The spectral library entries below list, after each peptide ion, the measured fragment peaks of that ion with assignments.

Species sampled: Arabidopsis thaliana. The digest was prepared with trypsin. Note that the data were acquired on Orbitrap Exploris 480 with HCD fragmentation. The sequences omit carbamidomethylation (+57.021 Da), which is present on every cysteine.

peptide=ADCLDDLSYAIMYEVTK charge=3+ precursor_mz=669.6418
• mass = 120.079 relInt = 139
• mass = 121.354 relInt = 41
• mass = 121.458 relInt = 40
• mass = 122.713 relInt = 46
• mass = 129.101 relInt = 202 ion = y1-H2O
• mass = 133.041 relInt = 101 ion = imm C(cam)
• mass = 136.074 relInt = 999 ion = imm Y
• mass = 136.087 relInt = 83
• mass = 147.110 relInt = 49 ion = y1
• mass = 157.131 relInt = 74 ion = internal AI-CO
• mass = 159.075 relInt = 47 ion = a2
• mass = 169.130 relInt = 39
• mass = 170.153 relInt = 41
• mass = 185.127 relInt = 51 ion = internal AI
• mass = 201.159 relInt = 42
• mass = 207.110 relInt = 40
• mass = 217.134 relInt = 57
• mass = 221.128 relInt = 43
• mass = 223.106 relInt = 70
• mass = 237.122 relInt = 63
• mass = 237.153 relInt = 54
• mass = 244.164 relInt = 49
• mass = 246.125 relInt = 45
• mass = 248.157 relInt = 163 ion = y2
• mass = 267.112 relInt = 56 ion = internal MY-CO
• mass = 293.109 relInt = 90 ion = internal YE
• mass = 295.107 relInt = 65 ion = internal MY
• mass = 322.134 relInt = 56 ion = internal SYA
• mass = 327.165 relInt = 55
• mass = 347.097 relInt = 92 ion = b3
• mass = 347.226 relInt = 83 ion = y3
• mass = 352.415 relInt = 43
• mass = 359.021 relInt = 83
• mass = 361.024 relInt = 59
• mass = 389.143 relInt = 71 ion = internal DCL
• mass = 392.176 relInt = 59 ion = internal YEV
• mass = 418.730 relInt = 47
• mass = 424.148 relInt = 188 ion = internal MYE
• mass = 469.325 relInt = 46
• mass = 476.265 relInt = 117 ion = y4
• mass = 484.200 relInt = 54
• mass = 493.333 relInt = 51
• mass = 504.167 relInt = 100 ion = internal DCLD
• mass = 505.812 relInt = 48
• mass = 507.509 relInt = 46
• mass = 518.203 relInt = 58
• mass = 532.204 relInt = 155
• mass = 537.227 relInt = 47
• mass = 575.208 relInt = 50 ion = b5
• mass = 624.370 relInt = 48
• mass = 639.324 relInt = 278 ion = y5
• mass = 690.235 relInt = 69 ion = b6
• mass = 770.360 relInt = 519 ion = y6
• mass = 807.283 relInt = 45
• mass = 883.455 relInt = 201 ion = y7
• mass = 884.445 relInt = 68
• mass = 954.486 relInt = 182 ion = y8
Confidence: very strong

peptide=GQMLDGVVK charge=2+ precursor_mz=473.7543
• mass = 120.079 relInt = 650
• mass = 123.195 relInt = 111
• mass = 129.064 relInt = 361
• mass = 129.100 relInt = 803 ion = y1-H2O
• mass = 130.085 relInt = 240 ion = y1-NH3
• mass = 131.069 relInt = 172
• mass = 133.085 relInt = 163
• mass = 136.074 relInt = 250
• mass = 141.064 relInt = 192
• mass = 147.111 relInt = 454 ion = y1
• mass = 152.033 relInt = 197
• mass = 158.092 relInt = 97 ion = a2
• mass = 169.059 relInt = 681 ion = b2-NH3
• mass = 175.117 relInt = 358
• mass = 186.084 relInt = 999 ion = b2
• mass = 205.103 relInt = 96
• mass = 217.133 relInt = 135
• mass = 231.110 relInt = 106
• mass = 231.671 relInt = 106
• mass = 240.131 relInt = 102
• mass = 246.178 relInt = 357 ion = y2
• mass = 272.120 relInt = 130 ion = internal DGV
• mass = 286.138 relInt = 140 ion = internal LDG
• mass = 327.133 relInt = 218
• mass = 355.125 relInt = 161
• mass = 357.211 relInt = 101
• mass = 371.188 relInt = 140 ion = internal DGVV
• mass = 385.202 relInt = 140 ion = internal LDGV
• mass = 399.015 relInt = 115
• mass = 402.266 relInt = 366 ion = y4
• mass = 417.173 relInt = 147 ion = internal MLDG
• mass = 488.251 relInt = 142
• mass = 516.238 relInt = 153
• mass = 517.289 relInt = 407 ion = y5
• mass = 630.373 relInt = 362 ion = y6
• mass = 668.331 relInt = 114
• mass = 761.416 relInt = 839 ion = y7
• mass = 776.370 relInt = 126
• mass = 833.395 relInt = 112
• mass = 876.011 relInt = 149
Confidence: very strong

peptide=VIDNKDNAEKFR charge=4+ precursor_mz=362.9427
• mass = 129.100 relInt = 999
• mass = 149.021 relInt = 406
• mass = 175.116 relInt = 861 ion = y1
• mass = 182.057 relInt = 346
• mass = 217.128 relInt = 357 ion = y3-NH3^2+
• mass = 225.056 relInt = 419
• mass = 251.043 relInt = 840
• mass = 259.073 relInt = 466
• mass = 322.182 relInt = 648 ion = y2
• mass = 328.134 relInt = 716
• mass = 412.870 relInt = 370 ion = y10^3+
• mass = 450.275 relInt = 636 ion = y3
• mass = 504.265 relInt = 476 ion = y8^2+
• mass = 509.265 relInt = 402
• mass = 561.289 relInt = 541 ion = y9^2+
• mass = 561.777 relInt = 555
• mass = 561.885 relInt = 338
• mass = 618.792 relInt = 758 ion = y10^2+
• mass = 764.394 relInt = 596 ion = y6
• mass = 879.427 relInt = 869 ion = y7
• mass = 1434.386 relInt = 375
Confidence: very strong

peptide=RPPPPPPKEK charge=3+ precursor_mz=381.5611
• mass = 129.101 relInt = 396 ion = y1-H2O
• mass = 147.112 relInt = 229 ion = y1
• mass = 160.433 relInt = 177
• mass = 162.111 relInt = 734
• mass = 176.109 relInt = 261 ion = b3^2+
• mass = 221.734 relInt = 211
• mass = 224.634 relInt = 486 ion = b4^2+
• mass = 225.027 relInt = 211
• mass = 254.158 relInt = 999 ion = b2
• mass = 320.204 relInt = 234
• mass = 364.191 relInt = 383
• mass = 398.889 relInt = 272
• mass = 501.293 relInt = 259 ion = y4
• mass = 598.350 relInt = 310 ion = y5
• mass = 903.617 relInt = 188
• mass = 1170.614 relInt = 219
Confidence: very strong